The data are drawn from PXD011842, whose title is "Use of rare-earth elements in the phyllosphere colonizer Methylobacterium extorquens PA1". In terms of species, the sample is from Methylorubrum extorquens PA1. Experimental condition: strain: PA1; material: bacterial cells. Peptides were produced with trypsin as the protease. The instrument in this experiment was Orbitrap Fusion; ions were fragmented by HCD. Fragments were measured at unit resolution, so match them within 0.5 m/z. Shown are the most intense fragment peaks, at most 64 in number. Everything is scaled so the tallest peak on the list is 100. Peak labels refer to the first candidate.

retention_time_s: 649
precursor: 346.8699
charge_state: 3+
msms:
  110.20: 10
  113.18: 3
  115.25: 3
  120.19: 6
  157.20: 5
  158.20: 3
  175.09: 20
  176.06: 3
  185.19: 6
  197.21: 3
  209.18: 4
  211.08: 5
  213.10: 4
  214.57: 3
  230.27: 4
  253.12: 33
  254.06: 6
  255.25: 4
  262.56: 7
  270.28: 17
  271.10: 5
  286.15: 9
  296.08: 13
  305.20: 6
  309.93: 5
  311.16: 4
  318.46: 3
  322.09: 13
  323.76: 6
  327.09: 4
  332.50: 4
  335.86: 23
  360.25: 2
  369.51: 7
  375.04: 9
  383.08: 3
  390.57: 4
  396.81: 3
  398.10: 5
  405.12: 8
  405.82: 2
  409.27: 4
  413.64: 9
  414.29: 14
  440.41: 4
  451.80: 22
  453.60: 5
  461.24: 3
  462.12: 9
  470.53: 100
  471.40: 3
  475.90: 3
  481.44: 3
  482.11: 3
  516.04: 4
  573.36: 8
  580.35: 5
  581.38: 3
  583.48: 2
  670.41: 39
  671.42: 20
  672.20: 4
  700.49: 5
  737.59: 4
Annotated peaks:
110.20: Imm-H
120.19: Imm-F
175.09: y1
213.10: b2
253.12: b5-H2O^2
322.09: y2
335.86: y6^2
413.64: y7^2
470.53: y8^2
573.36: y5
580.35: b6
670.41: y6
671.42: y6 13C
Proposed peptides:
1. VLRPGGHFR: 0.99
Modified residues: none | Chemical formula: C47H75N17O10 | Calculated monoisotopic mass: 1037.5883 Da | Error: -0.4 ppm | Share of listed intensity explained: 51% | Backbone bonds with an ion: 7 of 8 | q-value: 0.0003 | Protein match: tRNA (guanine-N(7)-)-methyltransferase (trmB, A0A2N9ANV7) | Location: 171-179